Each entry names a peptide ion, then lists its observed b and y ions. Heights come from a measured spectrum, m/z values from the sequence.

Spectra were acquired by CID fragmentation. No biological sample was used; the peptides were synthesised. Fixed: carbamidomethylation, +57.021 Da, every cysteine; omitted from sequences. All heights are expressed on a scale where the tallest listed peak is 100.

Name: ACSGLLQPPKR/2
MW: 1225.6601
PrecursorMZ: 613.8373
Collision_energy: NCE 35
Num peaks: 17
232.075 4 b2
319.107 1 b3
400.267 3 y3
454.787 3 y8^2
489.213 12 b5
497.319 100 y4
498.303 33 y9^2
578.319 8 y10^2
602.297 11 b6
625.378 28 y5
730.355 19 b7
738.462 30 y6
827.408 1 b8
851.546 4 y7
908.568 10 y8
995.600 22 y9
1052.556 1 b10

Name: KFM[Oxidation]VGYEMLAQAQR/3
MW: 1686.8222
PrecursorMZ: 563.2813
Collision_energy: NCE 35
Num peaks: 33
175.119 8 y1
251.640 3 y4^2
261.641 3 b4^2
287.159 11 y5^2
303.178 36 y2
343.701 11 y6^2
371.683 2 b6^2
374.215 46 y3
409.221 10 y7^2
423.206 6 b3
436.205 7 b7^2
473.742 4 y8^2
501.725 13 b8^2
502.273 92 y4
522.274 6 b4
555.274 5 y9^2
573.310 100 y5
579.296 6 b5
583.785 2 y10^2
593.785 62 b10^2
633.319 3 y11^2
657.815 59 b11^2
686.394 21 y6
693.333 73 b12^2
706.837 2 y12^2
742.359 8 b6
757.363 61 b13^2
780.371 4 y13^2
817.435 6 y7
871.402 17 b7
1002.442 25 b8
1115.526 10 b9
1186.563 6 b10

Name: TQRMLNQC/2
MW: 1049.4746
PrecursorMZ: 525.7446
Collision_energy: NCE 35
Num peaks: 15
179.048 19 y1
230.114 9 b2
307.107 13 y2
372.695 1 b6^2
386.215 18 b3
411.191 3 y6^2
421.150 40 y3
436.724 15 b7^2
517.255 100 b4
534.234 3 y4
630.339 53 b5
665.275 17 y5
744.382 29 b6
821.376 25 y6
872.441 48 b7

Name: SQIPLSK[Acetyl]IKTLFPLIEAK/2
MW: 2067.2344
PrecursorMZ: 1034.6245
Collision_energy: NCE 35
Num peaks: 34
329.182 2 b3
347.193 2 y3
426.235 1 b4
460.277 5 y4
569.845 2 b10^2
573.361 2 y5
670.413 26 y6
721.953 3 y12^2
748.448 3 b13^2
765.469 6 y13^2
796.456 8 b7
817.482 16 y7
861.532 9 b15^2
870.537 100 y15^2
909.540 11 b8
926.053 2 b16^2
927.079 14 y16^2
930.566 8 y8
961.572 5 b17^2
991.108 4 y17^2
1138.683 6 b10
1159.708 22 y10
1251.767 11 b11
1272.793 15 y11
1398.836 22 b12
1442.898 5 y12
1495.888 2 b13
1529.930 6 y13
1608.972 3 b14
1643.014 3 y14
1722.056 7 b15
1740.067 17 y15
1851.099 2 b16
1922.136 3 b17

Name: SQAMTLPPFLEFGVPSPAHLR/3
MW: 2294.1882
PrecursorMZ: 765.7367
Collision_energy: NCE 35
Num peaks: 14
287.135 4 b3
389.222 1 y7^2
418.175 2 b4
519.223 2 b5
593.352 1 y5
632.307 9 b6
735.399 1 y13^2
777.437 7 y7
832.451 100 y15^2
888.993 22 y16^2
933.526 1 y9
939.517 40 y17^2
1005.037 25 y18^2
1040.556 54 y19^2

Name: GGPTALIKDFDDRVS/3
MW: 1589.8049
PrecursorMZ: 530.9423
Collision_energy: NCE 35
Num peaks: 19
313.151 7 b4
361.219 3 y3
369.729 10 b8^2
384.188 23 b5
427.243 10 b9^2
476.246 17 y4
491.235 17 y8^2
497.272 13 b6
500.777 10 b10^2
547.777 47 y9^2
558.290 13 b11^2
591.273 30 y5
604.320 100 y10^2
610.356 13 b7
639.838 37 y11^2
690.362 27 y12^2
738.451 30 b8
743.388 13 b14^2
853.478 20 b9

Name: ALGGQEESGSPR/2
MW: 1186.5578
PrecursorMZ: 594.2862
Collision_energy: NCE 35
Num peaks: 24
175.119 2 y1
185.128 9 b2
242.150 5 b3
272.172 43 y2
299.171 4 b4
359.204 23 y3
416.225 35 y4
427.230 14 b5
445.204 6 y8^2
473.715 5 y9^2
502.226 75 y10^2
503.257 60 y5
556.273 17 b6
558.768 32 y11^2
632.300 47 y6
685.315 18 b7
761.342 64 y7
772.347 11 b8
829.369 11 b9
889.401 17 y8
916.401 25 b10
946.422 17 y9
1003.444 100 y10
1013.453 2 b11

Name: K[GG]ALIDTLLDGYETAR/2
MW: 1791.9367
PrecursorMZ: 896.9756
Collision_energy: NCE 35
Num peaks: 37
314.182 12 b2
347.204 8 y3
427.266 36 b3
462.725 1 y8^2
476.246 15 y4
491.800 21 b8^2
519.267 1 y9^2
540.350 47 b4
569.791 1 y10^2
577.824 1 b10^2
627.304 5 y11^2
639.310 8 y5
655.377 27 b5
659.356 3 b11^2
696.331 93 y6
723.877 3 b12^2
740.388 4 y13^2
756.425 16 b6
774.401 5 b13^2
775.907 4 y14^2
809.920 5 b14^2
811.358 62 y7
869.509 50 b7
924.442 64 y8
982.593 34 b8
1037.526 26 y9
1097.620 44 b9
1138.574 49 y10
1154.642 5 b10
1253.601 100 y11
1317.705 16 b11
1366.685 56 y12
1446.747 9 b12
1479.769 40 y13
1547.795 3 b13
1550.806 5 y14
1618.832 4 b14

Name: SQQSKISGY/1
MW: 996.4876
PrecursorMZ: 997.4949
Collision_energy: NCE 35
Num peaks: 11
326.135 5 y3
344.156 11 b3
431.188 12 b4
439.219 3 y4
559.283 25 b5
567.314 10 y5
654.346 73 y6
672.367 100 b6
759.400 37 b7
782.404 9 y7
816.421 42 b8

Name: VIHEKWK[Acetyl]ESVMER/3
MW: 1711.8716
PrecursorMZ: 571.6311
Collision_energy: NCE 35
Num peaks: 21
175.119 2 y1
213.160 3 b2
304.162 2 y2
350.219 7 b3
435.202 7 y3
460.729 3 y7^2
479.261 3 b4
482.274 8 b7^2
534.270 5 y4
546.795 5 b8^2
553.769 13 y8^2
590.311 2 b9^2
617.816 8 y9^2
621.302 8 y5
639.846 3 b10^2
682.337 28 y10^2
750.867 100 y11^2
769.887 3 b12^2
807.409 3 y12^2
920.451 2 y7
1106.530 2 y8

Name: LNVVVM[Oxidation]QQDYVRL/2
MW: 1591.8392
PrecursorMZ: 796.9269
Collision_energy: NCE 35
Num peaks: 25
228.134 1 b2
288.203 11 y2
327.203 9 b3
387.271 7 y3
397.214 1 y6^2
426.271 8 b4
525.340 5 b5
534.761 4 y8^2
550.335 11 y4
584.295 3 y9^2
633.829 2 y10^2
665.362 59 y5
672.375 10 b6
683.363 28 y11^2
731.380 100 b12^2
740.385 61 y12^2
921.479 13 y7
928.492 8 b8
1043.519 7 b9
1068.514 22 y8
1167.583 29 y9
1206.582 26 b10
1266.651 15 y10
1305.651 16 b11
1365.719 4 y11

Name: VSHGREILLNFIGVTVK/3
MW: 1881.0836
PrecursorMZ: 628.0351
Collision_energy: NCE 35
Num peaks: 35
246.181 1 y2
308.705 3 y6^2
324.167 3 b3
333.670 6 b6^2
347.229 9 y3
381.188 2 b4
382.239 2 y7^2
390.212 13 b7^2
439.261 4 y8^2
446.297 38 y4
495.803 8 y9^2
503.319 100 y5
537.289 4 b5
552.345 6 y10^2
560.317 66 b10^2
608.887 6 y11^2
616.403 61 y6
633.851 13 b11^2
666.332 1 b6
690.393 24 b12^2
718.904 9 b13^2
751.459 2 y13^2
763.471 28 y7
768.438 13 b14^2
779.416 23 b7
779.969 12 y14^2
818.962 8 b15^2
848.499 18 y15^2
868.496 4 b16^2
877.514 53 y8
892.500 26 b8
990.598 16 y9
1005.584 9 b9
1103.682 3 y10
1119.627 3 b10